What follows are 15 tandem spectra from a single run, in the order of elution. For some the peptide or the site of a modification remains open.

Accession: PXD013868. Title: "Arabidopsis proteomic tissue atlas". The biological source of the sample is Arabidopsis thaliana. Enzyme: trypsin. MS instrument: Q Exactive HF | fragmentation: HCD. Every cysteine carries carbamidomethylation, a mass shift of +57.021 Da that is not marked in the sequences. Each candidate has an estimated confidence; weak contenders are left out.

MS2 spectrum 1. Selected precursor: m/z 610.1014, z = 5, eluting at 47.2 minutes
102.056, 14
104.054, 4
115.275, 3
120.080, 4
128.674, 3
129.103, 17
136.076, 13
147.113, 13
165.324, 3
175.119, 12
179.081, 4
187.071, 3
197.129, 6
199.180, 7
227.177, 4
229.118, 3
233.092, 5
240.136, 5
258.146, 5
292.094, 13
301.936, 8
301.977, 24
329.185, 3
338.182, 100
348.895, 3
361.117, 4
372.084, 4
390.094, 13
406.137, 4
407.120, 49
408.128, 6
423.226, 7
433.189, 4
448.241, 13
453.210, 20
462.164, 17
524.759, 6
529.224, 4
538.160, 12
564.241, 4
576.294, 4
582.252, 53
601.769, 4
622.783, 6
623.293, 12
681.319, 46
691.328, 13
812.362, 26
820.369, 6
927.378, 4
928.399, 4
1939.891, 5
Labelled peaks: y1 = 147.113; y4 = 448.241; y5 = 576.294; y6 = 691.328; y7 = 820.369; b2 = 258.146; b11²⁺ = 622.783; y1-H2O = 129.103; y3-H2O = 329.185; b2-H2O = 240.136; imm E = 102.056
Best match: KEEDTTGKPEEVSVEKPVIEEDQTEAK at M+2
Confidence: 0.90
Could also be: -
Theoretical neutral mass: 3043.4721 Da
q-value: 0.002
Order not shown by the fragments: K1-E2, E3-E11, V12-E20, T24-A26

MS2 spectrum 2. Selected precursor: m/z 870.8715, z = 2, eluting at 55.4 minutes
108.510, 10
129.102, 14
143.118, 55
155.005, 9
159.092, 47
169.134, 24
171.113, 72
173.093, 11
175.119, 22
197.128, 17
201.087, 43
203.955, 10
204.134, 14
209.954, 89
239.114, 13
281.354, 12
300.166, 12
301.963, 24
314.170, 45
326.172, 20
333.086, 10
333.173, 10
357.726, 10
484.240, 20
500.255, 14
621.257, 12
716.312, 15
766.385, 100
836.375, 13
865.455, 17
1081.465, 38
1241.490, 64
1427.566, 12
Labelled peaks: y2 = 204.134; y3 = 333.173; y8 = 836.375; y11 = 1081.465; y12 = 1241.490; y12²⁺ = 621.257; y13 = 1427.566; b2 = 201.087; b3 = 314.170; b4 = 500.255; y1-H2O = 129.102; a2 = 173.093; imm W = 159.092
Best match: EAIWCGSTN(+0.98)SATEEGK
Confidence: 0.80
Could also be: anything else [0.20]

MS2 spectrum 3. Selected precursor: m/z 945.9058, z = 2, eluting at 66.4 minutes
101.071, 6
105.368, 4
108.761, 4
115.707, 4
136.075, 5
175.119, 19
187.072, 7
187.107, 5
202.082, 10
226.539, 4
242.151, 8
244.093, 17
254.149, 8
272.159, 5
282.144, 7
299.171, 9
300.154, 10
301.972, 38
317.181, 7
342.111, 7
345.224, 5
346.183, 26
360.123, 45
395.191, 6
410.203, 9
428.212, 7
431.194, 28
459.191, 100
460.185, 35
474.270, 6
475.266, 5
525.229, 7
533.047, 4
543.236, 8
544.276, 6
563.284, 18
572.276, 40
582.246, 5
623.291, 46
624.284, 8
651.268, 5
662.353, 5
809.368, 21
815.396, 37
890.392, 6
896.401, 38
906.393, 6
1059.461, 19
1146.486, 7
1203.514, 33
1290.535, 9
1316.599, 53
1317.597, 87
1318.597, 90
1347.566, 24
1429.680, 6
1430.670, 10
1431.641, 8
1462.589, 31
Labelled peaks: y1 = 175.119; y3 = 346.183; y5 = 623.291; y6 = 809.368; y7 = 896.401; y8 = 1059.461; y9 = 1146.486; y10 = 1203.514; y11 = 1290.535; y12 = 1347.566; y13 = 1462.589; b2 = 187.072; b3 = 300.154; b4 = 428.212; b5 = 543.236; b3-H2O = 282.144; b4-H2O = 410.203; b5-H2O = 525.229; b6-H2O = 582.246; a3 = 272.159; int GSG = 202.082; int GLQ = 299.171; imm Q = 101.071; imm Y = 136.075
Best match: EGLQDGSGSYSWYNGNR at M+1
Confidence: 0.99
Could also be: -
Theoretical neutral mass: 1888.7976 Da
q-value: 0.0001
Order not shown by the fragments: E1-G2, Y13-N14, G15-N16

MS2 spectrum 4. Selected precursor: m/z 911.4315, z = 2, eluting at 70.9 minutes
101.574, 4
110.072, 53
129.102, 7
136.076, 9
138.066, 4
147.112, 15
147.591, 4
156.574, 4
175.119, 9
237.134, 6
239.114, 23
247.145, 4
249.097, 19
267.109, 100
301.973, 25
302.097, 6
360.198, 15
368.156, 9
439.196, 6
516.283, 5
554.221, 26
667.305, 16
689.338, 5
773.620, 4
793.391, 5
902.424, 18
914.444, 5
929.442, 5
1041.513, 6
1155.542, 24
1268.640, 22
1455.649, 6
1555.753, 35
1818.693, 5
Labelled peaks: y1 = 175.119; y3 = 360.198; y7 = 793.391; y9 = 1041.513; y11 = 1268.640; y14 = 1555.753; b2 = 267.109; b3 = 368.156; b4 = 439.196; b5 = 554.221; b6 = 667.305; y6-NH3 = 689.338; b2-H2O = 249.097; a2 = 239.114; prec-H2O²⁺ = 902.424; imm H = 110.072
Best match: HETADINTFSW(+3.99)GVANR
Confidence: 0.90
Could also be: -
Theoretical neutral mass: 1820.8442 Da
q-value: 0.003
Protein: Glutamine synthetase cytosolic isozyme 1-3 (GLN1-3, Q9LVI8)
Order not shown by the fragments: H1-E2, T8-F9, S10-V13, A14-N15

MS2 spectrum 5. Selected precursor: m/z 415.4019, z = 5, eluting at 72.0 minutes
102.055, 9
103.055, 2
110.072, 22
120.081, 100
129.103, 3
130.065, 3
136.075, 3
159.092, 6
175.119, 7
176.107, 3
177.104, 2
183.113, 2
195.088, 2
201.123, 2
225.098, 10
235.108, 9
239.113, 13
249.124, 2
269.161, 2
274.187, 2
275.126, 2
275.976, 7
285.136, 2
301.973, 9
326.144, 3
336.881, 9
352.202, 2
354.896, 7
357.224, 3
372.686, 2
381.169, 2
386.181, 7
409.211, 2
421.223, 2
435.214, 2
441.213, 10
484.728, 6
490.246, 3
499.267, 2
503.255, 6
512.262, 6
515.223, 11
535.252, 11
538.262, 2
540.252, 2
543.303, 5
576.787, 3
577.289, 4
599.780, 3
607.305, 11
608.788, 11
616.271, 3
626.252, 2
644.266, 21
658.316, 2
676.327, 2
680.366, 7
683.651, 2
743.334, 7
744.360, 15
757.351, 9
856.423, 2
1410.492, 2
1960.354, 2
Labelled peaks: y1 = 175.119; y2 = 274.187; y3 = 421.223; y4 = 607.305; y5 = 744.360; y5²⁺ = 372.686; y6²⁺ = 441.213; y7²⁺ = 484.728; y8²⁺ = 535.252; y9²⁺ = 608.788; y10²⁺ = 658.316; b3 = 352.202; b4 = 499.267; b6 = 757.351; b7 = 856.423; y3-CH4SO = 357.224; y4-CH4SO = 543.303; y5-CH4SO = 680.366; y8-CH4SO²⁺ = 503.255; y9-CH4SO²⁺ = 576.787; y9-H2O²⁺ = 599.780; int SH = 225.098; int TH = 239.113; int FT = 249.124; int HH = 275.126; int HF = 285.136; int TSH = 326.144; int THF = 386.181; int THFE = 515.223; imm E = 102.055; imm H = 110.072; imm F = 120.081; imm W = 159.092; y9-CH4SO²⁺ 13C = 577.289
Best match: LTHFEEVFTSHHWM(+15.99)VR at M+1
Confidence: 0.98
Could also be: -
Theoretical neutral mass: 2070.9734 Da
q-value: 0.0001
Order not shown by the fragments: L1-H3

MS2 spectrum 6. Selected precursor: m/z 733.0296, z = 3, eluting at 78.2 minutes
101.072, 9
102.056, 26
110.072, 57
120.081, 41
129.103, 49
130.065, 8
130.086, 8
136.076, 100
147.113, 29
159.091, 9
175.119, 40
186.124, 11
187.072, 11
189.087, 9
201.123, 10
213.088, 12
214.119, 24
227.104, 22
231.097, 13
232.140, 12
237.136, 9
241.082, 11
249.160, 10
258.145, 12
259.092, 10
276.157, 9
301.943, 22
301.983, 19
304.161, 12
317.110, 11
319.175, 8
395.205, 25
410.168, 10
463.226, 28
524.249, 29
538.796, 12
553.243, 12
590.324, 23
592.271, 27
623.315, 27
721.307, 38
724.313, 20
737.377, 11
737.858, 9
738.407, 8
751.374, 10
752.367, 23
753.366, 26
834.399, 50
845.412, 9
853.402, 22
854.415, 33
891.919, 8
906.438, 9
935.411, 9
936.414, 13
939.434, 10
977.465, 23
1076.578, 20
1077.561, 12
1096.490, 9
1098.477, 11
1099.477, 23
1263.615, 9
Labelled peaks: y1 = 175.119; y3 = 319.175; y5 = 463.226; y6 = 592.271; y7 = 721.307; y8 = 834.399; b9 = 1077.561; b11 = 1263.615; b11-H2O²⁺ = 623.315; imm E = 102.056; imm F = 120.081
Best match: KFEITSIEEGEVIEEGSGSR at M+1
Confidence: 0.90
Could also be: -
Theoretical neutral mass: 2195.0594 Da
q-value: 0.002
Order not shown by the fragments: K1-E9, G10-E11, G16-S17, G18-S19

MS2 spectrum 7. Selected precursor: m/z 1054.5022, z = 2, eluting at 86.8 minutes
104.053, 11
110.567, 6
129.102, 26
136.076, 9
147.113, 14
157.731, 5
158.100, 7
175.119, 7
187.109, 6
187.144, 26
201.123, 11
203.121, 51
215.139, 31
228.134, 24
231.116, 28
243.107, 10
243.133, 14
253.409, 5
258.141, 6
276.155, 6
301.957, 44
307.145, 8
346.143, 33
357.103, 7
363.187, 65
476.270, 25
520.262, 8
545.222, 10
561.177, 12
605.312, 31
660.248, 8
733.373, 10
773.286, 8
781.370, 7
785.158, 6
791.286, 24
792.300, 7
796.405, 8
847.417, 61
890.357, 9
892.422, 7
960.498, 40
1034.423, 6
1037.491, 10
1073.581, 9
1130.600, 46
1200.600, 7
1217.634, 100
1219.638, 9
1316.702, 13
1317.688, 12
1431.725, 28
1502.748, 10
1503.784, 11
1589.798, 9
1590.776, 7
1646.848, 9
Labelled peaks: y1 = 147.113; y2 = 276.155; y3 = 363.187; y4 = 476.270; y5 = 605.312; y6 = 733.373; y7 = 847.417; y8 = 960.498; y9 = 1073.581; y10 = 1130.600; y11 = 1217.634; y12 = 1316.702; y13 = 1431.725; y15 = 1589.798; b2 = 231.116; b3 = 346.143; b8 = 791.286; b9 = 890.357; y1-H2O = 129.102; y2-H2O = 258.141; y11-NH3 = 1200.600; a2 = 203.121; int VS = 187.109; int IS = 201.123; int EI-CO = 215.139; int IN = 228.134; int NQ = 243.107; int EI = 243.133; imm M = 104.053
Best match: MVDN(+0.98)GSADVSGLINQEISEK at M+1
Confidence: 0.90
Could also be: -
Theoretical neutral mass: 2105.9787 Da
Order not shown by the fragments: M1-V2, N4-G5, S6-A7

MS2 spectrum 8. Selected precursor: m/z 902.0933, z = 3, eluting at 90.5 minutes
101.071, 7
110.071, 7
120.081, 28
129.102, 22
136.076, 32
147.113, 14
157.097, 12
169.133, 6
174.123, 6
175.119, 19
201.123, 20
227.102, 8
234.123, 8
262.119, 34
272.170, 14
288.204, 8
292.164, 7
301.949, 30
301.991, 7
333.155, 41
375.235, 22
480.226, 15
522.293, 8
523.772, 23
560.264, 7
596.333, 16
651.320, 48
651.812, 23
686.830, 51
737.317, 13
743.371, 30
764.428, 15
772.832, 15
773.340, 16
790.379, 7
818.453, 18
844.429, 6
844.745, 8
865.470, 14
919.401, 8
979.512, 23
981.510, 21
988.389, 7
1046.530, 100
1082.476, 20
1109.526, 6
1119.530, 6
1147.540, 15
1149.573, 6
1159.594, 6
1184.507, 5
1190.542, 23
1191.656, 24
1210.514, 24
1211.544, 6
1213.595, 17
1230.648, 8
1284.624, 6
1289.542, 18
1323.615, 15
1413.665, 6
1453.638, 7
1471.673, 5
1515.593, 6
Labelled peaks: y1 = 175.119; y2 = 288.204; y3 = 375.235; y4 = 522.293; y6 = 764.428; y7 = 865.470; y8 = 979.512; y10 = 1213.595; y11 = 1284.624; y12 = 1413.665; b11 = 1190.542; b17²⁺ = 919.401; y9-NH3 = 1109.526; b14-H2O = 1471.673; b20-NH3²⁺ = 1082.476; imm F = 120.081
Best match: KLAEEGFDNDAVEASM(+15.99)NTIEFSLR at M+2
Confidence: 0.90
Could also be: -
Theoretical neutral mass: 2701.2541 Da
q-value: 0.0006
Order not shown by the fragments: K1-A11, S15-M16, I19-E20

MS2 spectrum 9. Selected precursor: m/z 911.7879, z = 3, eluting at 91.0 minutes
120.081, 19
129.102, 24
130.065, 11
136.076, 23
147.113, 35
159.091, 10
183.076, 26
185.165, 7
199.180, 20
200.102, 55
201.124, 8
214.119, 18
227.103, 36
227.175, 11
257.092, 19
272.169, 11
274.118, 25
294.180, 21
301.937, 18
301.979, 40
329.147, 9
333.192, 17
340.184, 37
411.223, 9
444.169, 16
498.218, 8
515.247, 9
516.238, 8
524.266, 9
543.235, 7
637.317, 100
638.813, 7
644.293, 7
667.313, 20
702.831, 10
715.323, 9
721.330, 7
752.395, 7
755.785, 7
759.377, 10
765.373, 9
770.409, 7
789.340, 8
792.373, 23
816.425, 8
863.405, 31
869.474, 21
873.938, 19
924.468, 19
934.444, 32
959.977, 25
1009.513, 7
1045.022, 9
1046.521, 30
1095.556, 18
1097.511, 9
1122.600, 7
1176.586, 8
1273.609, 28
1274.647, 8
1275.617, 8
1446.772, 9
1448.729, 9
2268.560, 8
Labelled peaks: y1 = 147.113; y2 = 294.180; y4 = 524.266; y6 = 770.409; y12 = 1446.772; y13²⁺ = 752.395; y15²⁺ = 816.425; y16²⁺ = 873.938; y17²⁺ = 924.468; y18²⁺ = 959.977; y19²⁺ = 1009.513; y20²⁺ = 1045.022; y21²⁺ = 1095.556; b2 = 200.102; b3 = 329.147; b4 = 444.169; b5 = 543.235; b6 = 644.293; b7 = 715.323; y1-H2O = 129.102; b2-NH3 = 183.076; a5 = 515.247; imm F = 120.081
Best match: AQEDVTAVATN(+0.98)GAGPVETHLVFTEFK at M+1
Confidence: 0.90
Could also be: -
Theoretical neutral mass: 2731.3341 Da
Order not shown by the fragments: A1-Q2, G12-A13, P15-L20, V21-F22, T23-E24

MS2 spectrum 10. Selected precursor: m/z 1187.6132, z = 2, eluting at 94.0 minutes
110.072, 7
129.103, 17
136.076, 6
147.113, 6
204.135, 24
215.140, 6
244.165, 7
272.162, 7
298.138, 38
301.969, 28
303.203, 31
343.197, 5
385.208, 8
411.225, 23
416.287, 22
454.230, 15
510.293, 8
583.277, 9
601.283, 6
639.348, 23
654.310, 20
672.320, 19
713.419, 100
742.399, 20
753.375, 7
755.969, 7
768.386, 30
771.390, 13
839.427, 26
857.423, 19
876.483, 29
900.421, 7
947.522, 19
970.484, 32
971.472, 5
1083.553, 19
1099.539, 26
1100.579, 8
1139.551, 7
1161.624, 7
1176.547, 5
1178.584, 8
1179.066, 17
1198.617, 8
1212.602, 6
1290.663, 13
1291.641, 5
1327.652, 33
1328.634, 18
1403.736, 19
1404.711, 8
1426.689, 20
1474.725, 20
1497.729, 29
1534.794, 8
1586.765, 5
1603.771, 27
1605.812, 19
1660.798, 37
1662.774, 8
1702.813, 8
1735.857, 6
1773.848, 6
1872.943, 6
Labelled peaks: y1 = 147.113; y2 = 204.135; y3 = 303.203; y4 = 416.287; y7 = 713.419; y8 = 876.483; y9 = 947.522; y11 = 1161.624; y12 = 1290.663; y13 = 1403.736; y14 = 1534.794; y15 = 1605.812; b2 = 215.140; b6 = 639.348; b7 = 768.386; b8 = 839.427; b10 = 1083.553; b11 = 1212.602; b13 = 1426.689; b14 = 1497.729; b15 = 1660.798; y1-H2O = 129.103; b4-H2O = 385.208; prec-NH3²⁺ = 1178.584; int PAE = 298.138; int PAEI = 411.225; int PAEIV = 510.293; imm H = 110.072; imm Y = 136.076
Best match: TLTSVHEAMLEDVAYPAEIVGK at M+1
Confidence: 0.99
Could also be: -
Theoretical neutral mass: 2372.1934 Da
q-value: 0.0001
Protein: Small ribosomal subunit protein eS7y (RPS7B, Q9M885)
Order not shown by the fragments: T1-L2, T3-H6, D12-V13, P16-E18

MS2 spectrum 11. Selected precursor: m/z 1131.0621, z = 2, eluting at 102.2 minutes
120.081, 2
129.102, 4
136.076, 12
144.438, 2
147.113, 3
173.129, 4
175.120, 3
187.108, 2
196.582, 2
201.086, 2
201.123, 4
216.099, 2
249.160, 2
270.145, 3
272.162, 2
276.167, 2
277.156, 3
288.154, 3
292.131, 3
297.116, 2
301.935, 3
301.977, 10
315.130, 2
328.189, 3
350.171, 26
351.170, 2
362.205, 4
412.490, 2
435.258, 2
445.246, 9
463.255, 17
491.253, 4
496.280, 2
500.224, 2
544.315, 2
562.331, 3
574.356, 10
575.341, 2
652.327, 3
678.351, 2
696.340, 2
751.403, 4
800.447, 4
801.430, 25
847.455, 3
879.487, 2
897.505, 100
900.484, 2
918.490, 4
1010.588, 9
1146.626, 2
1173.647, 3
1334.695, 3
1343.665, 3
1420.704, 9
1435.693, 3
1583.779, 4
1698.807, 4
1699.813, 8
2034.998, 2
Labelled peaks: y1 = 147.113; y5 = 574.356; y7 = 800.447; y8 = 897.505; y9 = 1010.588; y10 = 1173.647; y12 = 1420.704; y13 = 1583.779; y14 = 1698.807; b2 = 187.108; b3 = 350.171; b4 = 463.255; y1-H2O = 129.102; y8-H2O = 879.487; b4-H2O = 445.246; b5-H2O = 544.315; a4 = 435.258; int SL-CO = 173.129; int SL = 201.123; int YL-CO = 249.160; int YL = 277.156; int LVD = 328.189; int YLVD = 491.253; int PPESLQ = 652.327; imm Y = 136.076; y14 13C = 1699.813
Best match: SVYLVDYSCYLPPESLQVK at M+1
Confidence: 0.99
Could also be: -
Theoretical neutral mass: 2259.1133 Da
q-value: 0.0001
Order not shown by the fragments: S1-V2, S8-C9, P13-E14, S15-V18

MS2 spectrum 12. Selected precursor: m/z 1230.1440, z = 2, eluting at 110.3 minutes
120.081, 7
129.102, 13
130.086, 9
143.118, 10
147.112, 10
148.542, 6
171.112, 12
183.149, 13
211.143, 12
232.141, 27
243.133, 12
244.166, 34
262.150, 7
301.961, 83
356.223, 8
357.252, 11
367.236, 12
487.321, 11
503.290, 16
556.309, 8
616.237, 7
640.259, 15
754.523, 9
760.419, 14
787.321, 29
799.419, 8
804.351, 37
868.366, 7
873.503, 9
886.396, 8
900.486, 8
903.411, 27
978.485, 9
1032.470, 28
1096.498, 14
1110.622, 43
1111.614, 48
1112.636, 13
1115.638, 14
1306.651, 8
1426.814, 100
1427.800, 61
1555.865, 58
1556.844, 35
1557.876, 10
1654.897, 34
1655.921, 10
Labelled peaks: y1 = 147.112; y5 = 487.321; y8 = 760.419; y9 = 873.503; y11 = 1115.638; y14 = 1426.814; y15 = 1555.865; y16 = 1654.897; b2 = 171.112; b8 = 804.351; b9 = 903.411; b10 = 1032.470; y1-H2O = 129.102; y1-NH3 = 130.086; b7-NH3 = 640.259; b8-NH3 = 787.321; b9-NH3 = 886.396; a2 = 143.118; int IE = 243.133; imm F = 120.081
Best match: AVEGEGNFVEPTIIEISADAAVVK at M+1
Confidence: 0.90
Could also be: -
Theoretical neutral mass: 2457.2639 Da
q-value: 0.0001
Protein: Aldehyde dehydrogenase family 7 member B4 (ALDH7B4, Q9SYG7)
Order not shown by the fragments: A1-V2, E3-F8, P11-I13, I14-E15, S17-D19, A20-V23

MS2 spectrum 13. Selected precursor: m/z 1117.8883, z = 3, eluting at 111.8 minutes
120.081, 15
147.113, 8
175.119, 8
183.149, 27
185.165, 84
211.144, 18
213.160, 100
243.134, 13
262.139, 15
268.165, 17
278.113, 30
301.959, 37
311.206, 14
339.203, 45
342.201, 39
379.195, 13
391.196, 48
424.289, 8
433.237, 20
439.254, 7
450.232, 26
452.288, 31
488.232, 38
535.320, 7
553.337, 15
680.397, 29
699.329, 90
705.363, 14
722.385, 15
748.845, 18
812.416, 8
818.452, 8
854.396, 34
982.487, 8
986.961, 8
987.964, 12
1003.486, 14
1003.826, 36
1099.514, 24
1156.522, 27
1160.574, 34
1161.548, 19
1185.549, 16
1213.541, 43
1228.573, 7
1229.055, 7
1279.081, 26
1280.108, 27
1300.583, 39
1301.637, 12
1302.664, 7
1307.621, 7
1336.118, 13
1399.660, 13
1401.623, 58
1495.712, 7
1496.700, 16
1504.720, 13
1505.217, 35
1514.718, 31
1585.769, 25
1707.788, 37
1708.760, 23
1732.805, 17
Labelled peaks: y1 = 147.113; y2 = 262.139; y4 = 488.232; y6 = 699.329; y7 = 812.416; y10 = 1160.574; y11 = 1307.621; y13 = 1495.712; y15 = 1707.788; y15²⁺ = 854.396; y20²⁺ = 1156.522; y22²⁺ = 1228.573; y23²⁺ = 1279.081; y26²⁺ = 1399.660; y28²⁺ = 1504.720; y28³⁺ = 1003.486; b2 = 213.160; b3 = 342.201; b4 = 439.254; b7 = 680.397; a2 = 185.165; int PL-CO = 183.149; int PL = 211.144; int LE = 243.134; int PLG = 268.165; int PLGA = 339.203; int PLGAI = 452.288; int PLGAIT = 553.337; imm F = 120.081; y28³⁺ 13C = 1003.826; y28²⁺ 13C = 1505.217
Best match: VLEPLGAITSGSQFLEPDGMFPNHIPNPEDK at M+2
Confidence: 0.98
Could also be: -
Theoretical neutral mass: 3348.6336 Da
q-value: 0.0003
Order not shown by the fragments: V1-L2, G6-A7, S10-G11, S12-E16, P17-D18, G19-M20, P22-H24, P26-N27, P28-E29

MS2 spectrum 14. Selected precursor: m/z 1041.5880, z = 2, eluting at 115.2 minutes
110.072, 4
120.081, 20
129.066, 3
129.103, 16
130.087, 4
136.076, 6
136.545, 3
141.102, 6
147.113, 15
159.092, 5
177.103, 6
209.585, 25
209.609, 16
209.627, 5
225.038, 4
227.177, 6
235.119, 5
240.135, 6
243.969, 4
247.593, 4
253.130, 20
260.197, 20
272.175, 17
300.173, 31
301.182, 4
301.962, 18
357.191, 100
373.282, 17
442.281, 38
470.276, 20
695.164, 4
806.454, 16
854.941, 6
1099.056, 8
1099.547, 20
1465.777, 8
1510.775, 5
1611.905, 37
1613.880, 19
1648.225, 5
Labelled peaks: y1 = 147.113; y2 = 260.197; y3 = 373.282; y14 = 1611.905; y14²⁺ = 806.454; b2 = 300.173; b3 = 357.191; b4 = 470.276; b13 = 1510.775; b15²⁺ = 854.941; y1-H2O = 129.103; y1-NH3 = 130.087; a2 = 272.175; a4 = 442.281; int LL = 227.177; imm W = 159.092
Best match: IWGIPLLEDDRSDVVLLK at M+1
Confidence: 0.90
Could also be: -
Theoretical neutral mass: 2080.1568 Da
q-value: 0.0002
Order not shown by the fragments: I1-W2, P5-D13

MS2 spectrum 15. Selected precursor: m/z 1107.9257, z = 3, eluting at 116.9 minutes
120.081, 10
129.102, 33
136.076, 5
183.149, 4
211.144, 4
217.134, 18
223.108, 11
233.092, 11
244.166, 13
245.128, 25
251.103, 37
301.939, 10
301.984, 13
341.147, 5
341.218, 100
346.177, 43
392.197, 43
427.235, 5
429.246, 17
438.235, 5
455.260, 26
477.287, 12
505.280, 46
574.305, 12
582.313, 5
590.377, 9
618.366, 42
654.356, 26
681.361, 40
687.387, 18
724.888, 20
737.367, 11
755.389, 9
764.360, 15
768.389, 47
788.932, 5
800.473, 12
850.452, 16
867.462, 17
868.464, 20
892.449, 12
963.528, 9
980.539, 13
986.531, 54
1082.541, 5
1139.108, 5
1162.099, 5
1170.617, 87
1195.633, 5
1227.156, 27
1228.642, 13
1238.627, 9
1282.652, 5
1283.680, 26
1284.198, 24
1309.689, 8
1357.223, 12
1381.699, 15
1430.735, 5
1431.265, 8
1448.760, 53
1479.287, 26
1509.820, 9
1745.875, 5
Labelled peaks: y2 = 244.166; y3 = 341.218; y4 = 455.260; y6 = 681.361; y7 = 768.389; y8 = 867.462; y9 = 980.539; y11 = 1238.627; y13 = 1448.760; y13²⁺ = 724.888; y14²⁺ = 788.932; y21²⁺ = 1170.617; y22²⁺ = 1227.156; y23²⁺ = 1283.680; y24²⁺ = 1357.223; y26²⁺ = 1479.287; y26³⁺ = 986.531; b2 = 251.103; b6 = 755.389; b7 = 868.464; y1-H2O = 129.102; y4-NH3 = 438.235; b2-H2O = 233.092; b3-H2O = 346.177; b6-H2O = 737.367; b7-H2O = 850.452; b8-H2O = 963.528; b20-H2O²⁺ = 1162.099; a2 = 223.108; int IP-CO = 183.149; int IP = 211.144; int PF-CO = 217.134; int PF = 245.128; int PEN = 341.147; int PFF = 392.197; int IPFF = 505.280; int PLEEL = 582.313; int PFFLL = 618.366; imm F = 120.081; imm Y = 136.076
Best match: YSIPFFLLPSHDVEVKPLEELVSPENPPK at M+1
Confidence: 0.99
Could also be: -
Theoretical neutral mass: 3319.7380 Da
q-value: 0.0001
Order not shown by the fragments: Y1-S2, P4-F5, P9-V15, P17-L18, P24-E25, P28-K29